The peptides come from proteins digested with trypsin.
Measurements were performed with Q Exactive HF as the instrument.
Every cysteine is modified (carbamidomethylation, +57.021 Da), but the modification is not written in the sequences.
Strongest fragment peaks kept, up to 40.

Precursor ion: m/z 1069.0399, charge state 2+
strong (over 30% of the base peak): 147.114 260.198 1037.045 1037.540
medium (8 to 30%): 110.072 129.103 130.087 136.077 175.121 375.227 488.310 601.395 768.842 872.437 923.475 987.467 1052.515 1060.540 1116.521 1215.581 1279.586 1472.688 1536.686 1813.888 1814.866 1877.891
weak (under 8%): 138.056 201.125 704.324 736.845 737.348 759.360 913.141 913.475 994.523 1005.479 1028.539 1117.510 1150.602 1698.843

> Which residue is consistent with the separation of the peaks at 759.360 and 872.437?
The match is leucine or isoleucine (L/I): gap 113.077, residue mass 113.084.

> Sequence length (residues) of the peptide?
Length: 17 residues.

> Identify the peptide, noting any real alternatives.
ARM[+15.9949]QQQLDEYQELLDIK, 0.99

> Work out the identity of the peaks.
precursor-CH4SO++ M+1 1037.540, precursor-CH4SO++ 1037.045, y(2) 260.198, y(1) 147.114, y(1)-H2O 129.103, b(15)-CH4SO 1813.888, b(12)++ 768.842, y(3) 375.227, b(8)-CH4SO 923.475, precursor-NH3++ 1060.540, imm. Y 136.077, b(9) 1116.521, y(1)-NH3 130.087, b(8) 987.467, y(5) 601.395, b(9)-CH4SO 1052.515, b(12)-CH4SO 1472.688, b(10) 1279.586, y(4) 488.310, b(15) 1877.891, b(10)-CH4SO 1215.581, b(7) 872.437, b(12) 1536.686, y(9) 1150.602, b(6) 759.360, b(11)++ 704.324, b(14)-CH4SO 1698.843

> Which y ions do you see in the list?
y1, y2, y3, y4, y5 and y9.

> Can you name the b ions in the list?
b6, b7, b8, b9, b10, b11, b12 and b15.

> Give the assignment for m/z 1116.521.
Identity of m/z 1116.521: b(9) - the first 9 residues (ARMQQQLDE), charge 1+.

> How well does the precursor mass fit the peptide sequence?
The m/z calculates to 1069.0333, so the error is +6.1 ppm.